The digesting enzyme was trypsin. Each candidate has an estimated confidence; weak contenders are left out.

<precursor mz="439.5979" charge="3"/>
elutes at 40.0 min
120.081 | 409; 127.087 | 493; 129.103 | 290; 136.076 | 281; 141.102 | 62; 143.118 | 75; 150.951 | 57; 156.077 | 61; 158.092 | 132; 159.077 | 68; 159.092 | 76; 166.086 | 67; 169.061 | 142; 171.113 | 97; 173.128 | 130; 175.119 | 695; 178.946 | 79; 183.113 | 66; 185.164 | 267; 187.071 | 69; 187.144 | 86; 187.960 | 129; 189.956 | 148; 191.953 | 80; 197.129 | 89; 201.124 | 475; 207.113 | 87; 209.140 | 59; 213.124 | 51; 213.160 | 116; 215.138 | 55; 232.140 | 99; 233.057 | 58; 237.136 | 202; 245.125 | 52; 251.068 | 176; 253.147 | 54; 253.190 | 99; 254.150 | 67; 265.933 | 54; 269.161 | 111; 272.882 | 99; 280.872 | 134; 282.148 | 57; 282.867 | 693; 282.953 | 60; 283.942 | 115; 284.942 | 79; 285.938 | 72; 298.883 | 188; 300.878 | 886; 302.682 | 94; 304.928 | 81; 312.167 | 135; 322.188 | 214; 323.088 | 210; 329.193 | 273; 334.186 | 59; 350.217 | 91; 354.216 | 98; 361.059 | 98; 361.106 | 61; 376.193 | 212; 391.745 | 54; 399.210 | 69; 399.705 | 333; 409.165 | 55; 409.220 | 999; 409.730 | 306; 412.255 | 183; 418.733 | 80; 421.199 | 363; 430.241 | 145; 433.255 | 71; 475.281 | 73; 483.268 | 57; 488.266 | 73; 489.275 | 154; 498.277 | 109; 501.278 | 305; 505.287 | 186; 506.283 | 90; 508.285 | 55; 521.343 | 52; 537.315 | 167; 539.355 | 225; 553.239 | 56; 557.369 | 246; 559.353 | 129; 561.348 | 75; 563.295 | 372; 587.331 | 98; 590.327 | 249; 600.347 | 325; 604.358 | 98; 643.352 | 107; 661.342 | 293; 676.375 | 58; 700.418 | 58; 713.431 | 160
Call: K(carb)PVHVIVATPGR
Reliability: fairly high
PTMs: carbamylation on K1 | Chemical formula: C59H101N19O15 | Bond coverage: 10 of 11 | Source protein: RNA helicase (PTSG_00863, F2TXP7) | Protein positions: 333-344 | Taxon: Salpingoeca rosetta | Measured neutral mass: 1315.772 Da | Order not fixed by the main ion series: K1-P2
Fragment matches:
158.092: y1-NH3
175.119: y1
207.113: y4-NH3^2+
232.140: y2
253.147: b4^2+
269.161: b2
302.682: b5^2+
312.167: y3-NH3
329.193: y3
334.186: internal PVH
350.217: b3-H2O
430.241: y4
433.255: internal PVHV
475.281: y9^2+
483.268: y5-H2O
488.266: b4-NH3
501.278: y5
505.287: b4
587.331: b5-NH3
600.347: y6
604.358: b5
700.418: b6-NH3
713.431: y7